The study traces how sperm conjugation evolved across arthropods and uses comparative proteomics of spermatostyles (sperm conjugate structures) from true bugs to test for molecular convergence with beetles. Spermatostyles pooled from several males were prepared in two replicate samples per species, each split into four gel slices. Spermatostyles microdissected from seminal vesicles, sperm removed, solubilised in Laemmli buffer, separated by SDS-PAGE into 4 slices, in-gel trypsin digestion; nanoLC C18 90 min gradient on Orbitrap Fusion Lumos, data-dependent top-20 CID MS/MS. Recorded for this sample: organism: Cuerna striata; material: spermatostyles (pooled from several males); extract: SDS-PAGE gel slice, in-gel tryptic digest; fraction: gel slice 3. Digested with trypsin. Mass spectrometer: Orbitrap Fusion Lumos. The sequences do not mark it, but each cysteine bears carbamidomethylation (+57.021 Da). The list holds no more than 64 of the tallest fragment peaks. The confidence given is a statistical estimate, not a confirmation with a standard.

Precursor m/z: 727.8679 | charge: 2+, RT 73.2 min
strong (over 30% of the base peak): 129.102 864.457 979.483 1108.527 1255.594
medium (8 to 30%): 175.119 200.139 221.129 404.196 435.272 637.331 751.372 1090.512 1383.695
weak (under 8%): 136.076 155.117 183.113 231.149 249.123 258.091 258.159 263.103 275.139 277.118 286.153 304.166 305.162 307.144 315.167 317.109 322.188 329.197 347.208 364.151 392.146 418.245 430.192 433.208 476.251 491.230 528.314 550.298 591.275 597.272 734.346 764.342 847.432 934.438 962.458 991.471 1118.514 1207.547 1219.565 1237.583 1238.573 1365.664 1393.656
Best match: AKFEDLNSDLFR 99%
Formula: C65H99N17O21
Calculated mass: 1453.7201 Da
Bond coverage: 11 of 11
Assigned peaks:
- 1255.594: y10
- 1108.527: y9
- 979.483: y8
- 864.457: y7
- 435.272: y3
- 751.372: y6
- 200.139: b2
- 1383.695: y11
- 1090.512: y9-H2O
- 175.119: y1
- 637.331: y5
- 347.208: b3
- 392.146: int. FED
- 249.123: int. FE-CO
- 329.197: b3-H2O
- 1238.573: y10-NH3
- 550.298: y4
- 734.346: y6-NH3
- 277.118: int. FE
- 322.188: y2
- 1237.583: y10-H2O
- 183.113: b2-NH3
- 962.458: y8-NH3
- 591.275: b5
- 476.251: b4
- 315.167: int. LNS
- 430.192: int. DLNS
- 305.162: y2-NH3
- 847.432: y7-NH3
- 317.109: int. NSD
- 418.245: y3-NH3